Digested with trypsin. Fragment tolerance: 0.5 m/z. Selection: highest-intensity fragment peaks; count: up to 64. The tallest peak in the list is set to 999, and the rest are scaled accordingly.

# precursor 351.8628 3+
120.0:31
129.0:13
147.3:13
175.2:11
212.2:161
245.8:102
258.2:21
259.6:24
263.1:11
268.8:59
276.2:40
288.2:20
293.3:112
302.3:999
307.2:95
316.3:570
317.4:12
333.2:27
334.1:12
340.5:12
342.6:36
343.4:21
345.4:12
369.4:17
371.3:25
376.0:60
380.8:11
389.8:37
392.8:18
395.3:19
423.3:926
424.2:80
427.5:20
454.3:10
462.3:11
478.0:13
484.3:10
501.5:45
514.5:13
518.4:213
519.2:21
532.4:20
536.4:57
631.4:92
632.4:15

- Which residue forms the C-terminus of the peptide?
  That is lysine (K).

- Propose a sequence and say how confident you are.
    VRDFLFEK: 99%

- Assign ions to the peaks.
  [(423.3, "y3"), (316.3, "b5²⁺"), (518.4, "b4"), (212.2, "y3²⁺"), (307.2, "b5-H2O²⁺"), (631.4, "b5"), (424.2, "y3 iso1"), (268.8, "y4²⁺"), (536.4, "y4"), (276.2, "y2"), (389.8, "b6²⁺"), (333.2, "y5-H2O²⁺"), (371.3, "b3"), (519.2, "b4 iso1"), (258.2, "y2-H2O"), (632.4, "b5 iso1")]

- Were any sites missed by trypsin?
  1, C-terminal to R2.